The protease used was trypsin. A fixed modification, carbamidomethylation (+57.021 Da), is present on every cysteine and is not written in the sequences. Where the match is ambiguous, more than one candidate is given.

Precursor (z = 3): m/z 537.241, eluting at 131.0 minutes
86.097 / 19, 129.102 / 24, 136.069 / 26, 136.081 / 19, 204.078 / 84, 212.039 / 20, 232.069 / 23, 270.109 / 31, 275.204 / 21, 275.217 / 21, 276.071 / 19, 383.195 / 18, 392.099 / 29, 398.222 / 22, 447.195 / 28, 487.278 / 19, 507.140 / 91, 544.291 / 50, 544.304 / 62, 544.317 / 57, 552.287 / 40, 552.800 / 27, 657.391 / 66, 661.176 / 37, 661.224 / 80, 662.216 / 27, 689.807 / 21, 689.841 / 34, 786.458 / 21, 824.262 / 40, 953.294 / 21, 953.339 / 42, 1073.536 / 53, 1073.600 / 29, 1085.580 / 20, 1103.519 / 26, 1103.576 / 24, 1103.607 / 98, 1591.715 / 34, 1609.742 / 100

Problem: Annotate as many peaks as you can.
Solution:
- 275.204: y2
- 487.278: y4
- 544.304: y5
- 657.391: y6
- 786.458: y7
- 1103.576: y10
- 552.287: y10^2+
- 689.807: y12^2+
- 232.069: b2
- 392.099: b3
- 507.140: b4
- 661.224: b6
- 824.262: b7
- 953.294: b8
- 129.102: y1-H2O
- 1085.580: y10-H2O
- 204.078: a2
- 270.109: internal-DPG
- 383.195: internal-LGPD
- 86.097: L/I immonium

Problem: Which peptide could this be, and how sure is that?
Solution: CACDPGYELGPDKK
Confidence in the match: secure
Other candidates: none

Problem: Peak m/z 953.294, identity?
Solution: mz=953.294; ion=b8; description=the first 8 residues (CACDPGYE), charge 1+

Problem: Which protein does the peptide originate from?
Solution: Metalloendopeptidase (bmp1.L, A0A1L8H230), residues 562 to 575; the same sequence is also encoded elsewhere (other genes: 1).